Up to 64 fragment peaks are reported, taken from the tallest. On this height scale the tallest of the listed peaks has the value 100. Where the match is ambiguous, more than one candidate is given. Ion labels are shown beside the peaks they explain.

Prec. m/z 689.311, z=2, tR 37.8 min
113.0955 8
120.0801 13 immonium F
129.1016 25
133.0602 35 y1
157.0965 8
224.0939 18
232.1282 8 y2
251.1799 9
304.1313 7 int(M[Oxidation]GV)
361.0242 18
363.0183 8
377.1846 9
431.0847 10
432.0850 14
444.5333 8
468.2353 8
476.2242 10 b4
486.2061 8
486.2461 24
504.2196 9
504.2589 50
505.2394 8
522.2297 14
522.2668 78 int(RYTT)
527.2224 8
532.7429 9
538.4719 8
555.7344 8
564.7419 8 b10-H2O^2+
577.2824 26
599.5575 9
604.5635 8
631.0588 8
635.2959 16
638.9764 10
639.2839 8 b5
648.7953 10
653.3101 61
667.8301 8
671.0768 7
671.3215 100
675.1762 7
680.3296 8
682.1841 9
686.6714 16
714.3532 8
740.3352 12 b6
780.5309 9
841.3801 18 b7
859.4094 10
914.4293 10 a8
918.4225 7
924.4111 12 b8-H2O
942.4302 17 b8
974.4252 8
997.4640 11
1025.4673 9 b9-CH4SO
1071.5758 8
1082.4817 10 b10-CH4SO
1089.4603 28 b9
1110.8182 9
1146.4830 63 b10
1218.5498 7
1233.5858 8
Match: GDFRYTTTM[Oxidation]GVN (0.99)
PTMs: oxidation on M9 | Elemental formula: C58H88N16O21S | Share of listed intensity explained: 34% | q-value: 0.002 | Taxon: Homo sapiens

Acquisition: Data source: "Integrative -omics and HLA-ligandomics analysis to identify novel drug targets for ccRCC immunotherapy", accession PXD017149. The sample originates from Homo sapiens. Recorded for this sample: material: tumor tissue; clinical group: clear cell renal cell carcinoma; extract: HLA class II peptides (Tü39 and L243 immunoprecipitation). No protease was used to prepare these peptides. Acquisition: HCD on LTQ Orbitrap.